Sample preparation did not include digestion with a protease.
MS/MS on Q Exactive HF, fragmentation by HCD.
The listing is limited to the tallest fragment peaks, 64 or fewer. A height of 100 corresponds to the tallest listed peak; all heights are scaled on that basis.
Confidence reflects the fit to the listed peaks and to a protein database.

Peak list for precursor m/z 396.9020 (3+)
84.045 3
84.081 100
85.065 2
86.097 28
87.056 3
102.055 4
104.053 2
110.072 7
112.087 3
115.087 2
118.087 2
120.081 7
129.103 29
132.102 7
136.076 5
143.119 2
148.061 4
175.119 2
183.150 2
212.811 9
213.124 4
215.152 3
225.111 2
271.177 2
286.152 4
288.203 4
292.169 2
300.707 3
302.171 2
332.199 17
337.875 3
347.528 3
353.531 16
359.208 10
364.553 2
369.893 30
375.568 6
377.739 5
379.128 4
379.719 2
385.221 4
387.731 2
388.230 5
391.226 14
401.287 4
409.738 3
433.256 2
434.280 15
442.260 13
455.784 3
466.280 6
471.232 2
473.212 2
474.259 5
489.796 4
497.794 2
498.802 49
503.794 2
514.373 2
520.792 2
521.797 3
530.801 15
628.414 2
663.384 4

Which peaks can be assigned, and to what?
132.102 y(1)+ +L, 288.203 y(2)+ +R, 401.287 y(3)+ +I, 514.373 y(4)+ +L, 628.414 y(5)+ +N, 466.280 y(7)++ +M[+15.9949]R, 530.801 y(8)++ +E, 271.177 y(2)-NH3+, 434.280 y(7)-CH4SO++, 498.802 y(8)-CH4SO++, 521.797 y(8)-H2O++, 520.792 b(8)-NH3++, 375.568 p-CH4SO+++, 391.226 p-NH3+++, 84.045 imm E-H2O, 84.081 imm K-NH3, 86.097 imm L/I, 87.056 imm N, 102.055 imm E, 104.053 imm M, 112.087 imm R-NH3

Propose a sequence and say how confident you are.
KEM[+15.9949]RNLIRL
Reliability: 0.99

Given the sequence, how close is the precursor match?
Theory gives m/z 396.9009; the error is then +2.8 ppm.